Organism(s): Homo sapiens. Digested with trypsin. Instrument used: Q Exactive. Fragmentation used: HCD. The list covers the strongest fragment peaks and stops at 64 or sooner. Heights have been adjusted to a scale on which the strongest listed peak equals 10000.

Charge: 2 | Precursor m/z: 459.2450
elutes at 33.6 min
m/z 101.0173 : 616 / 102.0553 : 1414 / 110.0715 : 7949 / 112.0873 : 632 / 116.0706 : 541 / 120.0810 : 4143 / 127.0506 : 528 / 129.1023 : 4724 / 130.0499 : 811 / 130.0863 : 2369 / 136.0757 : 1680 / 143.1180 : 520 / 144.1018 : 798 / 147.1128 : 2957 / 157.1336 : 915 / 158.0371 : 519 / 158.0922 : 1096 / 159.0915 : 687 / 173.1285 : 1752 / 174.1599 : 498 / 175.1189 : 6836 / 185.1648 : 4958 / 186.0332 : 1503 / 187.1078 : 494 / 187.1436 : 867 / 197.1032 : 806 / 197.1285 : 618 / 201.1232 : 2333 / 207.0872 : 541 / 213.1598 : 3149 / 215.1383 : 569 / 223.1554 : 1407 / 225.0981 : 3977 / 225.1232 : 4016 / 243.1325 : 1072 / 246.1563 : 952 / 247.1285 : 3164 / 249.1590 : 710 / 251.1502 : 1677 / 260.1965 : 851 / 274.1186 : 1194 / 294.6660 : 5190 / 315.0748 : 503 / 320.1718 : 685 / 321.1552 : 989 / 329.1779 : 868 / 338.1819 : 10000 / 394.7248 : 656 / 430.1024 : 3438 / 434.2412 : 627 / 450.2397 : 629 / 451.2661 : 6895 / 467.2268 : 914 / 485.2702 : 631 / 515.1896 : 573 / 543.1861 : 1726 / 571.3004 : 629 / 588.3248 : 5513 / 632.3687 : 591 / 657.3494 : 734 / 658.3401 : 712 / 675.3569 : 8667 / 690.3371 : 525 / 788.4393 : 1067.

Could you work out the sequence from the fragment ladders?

Since the precursor at m/z 459.2450 has charge 2+, its neutral mass is 916.475 Da.

y series, C-terminal residue first, counted from water plus a proton (19.018):
y1 175.1189: +156.1011 = R
y2 338.1819: +163.0630 = Y
y3 451.2661: +113.0842 = L/I
y4 588.3248: +137.0587 = H
y5 675.3569: +87.0321 = S
y6 788.4393: +113.0824 = L/I
Whole peptide (MH+) minus the last y ion: 129.04 = a gap consistent with E

b series | from N-terminus | start H+ (1.007):
b1 130.0499: +129.0426 = a gap consistent with E
b2 243.1325: +113.0826 = L/I
b4 467.2268: +224.0943 = tentatively H + S, order unknown
Difference between MH+ less water and the last b ion: 432.25 = a stretch that the mass alone does not identify

Combined: [129.0426 Da]LSHLYR. These steps give only the mass of each gap. Leu and Ile weigh the same, so both are written L.

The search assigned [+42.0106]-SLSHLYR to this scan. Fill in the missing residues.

129.0426 = [+42.0106]-S (calculated 129.043)
Total: 916.477 Da calculated, 916.475 Da from the precursor.

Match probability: 99%
Labelled peaks: 102.0553 = a1 | 110.0715 = Imm-H | 112.0873 = Imm-R-NH3 | 130.0499 = b1 | 136.0757 = Imm-Y | 158.0922 = y1-NH3 | 173.1285 = int(LS-CO) | 175.1189 = y1 | 197.1032 = int(SH-CO) | 201.1232 = int(LS) | 207.0872 = int(SH-H2O) | 215.1383 = a2 | 223.1554 = int(HL-CO) | 225.0981 = int(SH) | 225.1232 = b2-H2O | 243.1325 = b2 | 251.1502 = int(HL) | 294.6660 = y4++ | 320.1718 = y2-H2O | 321.1552 = y2-NH3 | 329.1779 = y5-H2O++ | 338.1819 = y2 | 394.7248 = y6++ | 434.2412 = y3-NH3 | 450.2397 = precursor-H2O++ | 451.2661 = y3 | 467.2268 = b4 | 571.3004 = y4-NH3 | 588.3248 = y4 | 657.3494 = y5-H2O | 675.3569 = y5 | 788.4393 = y6